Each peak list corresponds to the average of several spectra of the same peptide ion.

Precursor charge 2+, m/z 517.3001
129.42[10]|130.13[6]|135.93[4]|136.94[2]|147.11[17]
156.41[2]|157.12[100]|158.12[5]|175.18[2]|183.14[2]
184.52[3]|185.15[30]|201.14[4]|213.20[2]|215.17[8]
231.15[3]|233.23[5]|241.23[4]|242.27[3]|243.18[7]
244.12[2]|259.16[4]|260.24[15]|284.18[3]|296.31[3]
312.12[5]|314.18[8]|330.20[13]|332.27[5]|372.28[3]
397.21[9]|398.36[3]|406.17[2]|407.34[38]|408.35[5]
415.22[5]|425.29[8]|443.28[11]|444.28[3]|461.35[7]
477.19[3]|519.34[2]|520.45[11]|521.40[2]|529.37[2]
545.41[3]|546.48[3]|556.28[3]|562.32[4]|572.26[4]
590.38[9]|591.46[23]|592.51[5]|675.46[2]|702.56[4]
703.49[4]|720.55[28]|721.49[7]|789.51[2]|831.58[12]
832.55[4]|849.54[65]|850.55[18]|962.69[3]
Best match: ALEEAIFLK
Estimated probability: 99%
Competing matches: nothing close
Mods: none
Molecular formula: C49H80N10O14
Share of listed intensity explained: 71%
Fragment annotation:
129.42[10] = unassigned|130.13[6] = y1-NH3|135.93[4] = unassigned|136.94[2] = unassigned|147.11[17] = y1
156.41[2] = unassigned|157.12[100] = a2|158.12[5] = unassigned|175.18[2] = unassigned|183.14[2] = unassigned
184.52[3] = unassigned|185.15[30] = b2|201.14[4] = unassigned|213.20[2] = unassigned|215.17[8] = unassigned
231.15[3] = unassigned|233.23[5] = unassigned|241.23[4] = unassigned|242.27[3] = unassigned|243.18[7] = unassigned
244.12[2] = unassigned|259.16[4] = unassigned|260.24[15] = y2|284.18[3] = unassigned|296.31[3] = unassigned
312.12[5] = unassigned|314.18[8] = b3|330.20[13] = unassigned|332.27[5] = unassigned|372.28[3] = unassigned
397.21[9] = unassigned|398.36[3] = unassigned|406.17[2] = unassigned|407.34[38] = y3|408.35[5] = y3 M+1
415.22[5] = unassigned|425.29[8] = b4-H2O or y7^2|443.28[11] = b4|444.28[3] = b4 M+1|461.35[7] = unassigned
477.19[3] = unassigned|519.34[2] = unassigned|520.45[11] = y4|521.40[2] = y4 M+1|529.37[2] = unassigned
545.41[3] = unassigned|546.48[3] = unassigned|556.28[3] = unassigned|562.32[4] = unassigned|572.26[4] = unassigned
590.38[9] = unassigned|591.46[23] = y5|592.51[5] = y5 M+1|675.46[2] = unassigned|702.56[4] = y6-H2O
703.49[4] = unassigned|720.55[28] = y6|721.49[7] = y6 M+1|789.51[2] = unassigned|831.58[12] = y7-H2O
832.55[4] = unassigned|849.54[65] = y7|850.55[18] = y7 M+1|962.69[3] = y8

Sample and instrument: The sample originates from Zea mays. Ion dissociation was performed by HCD. Low-resolution MS/MS; allow 0.5 m/z on fragment masses.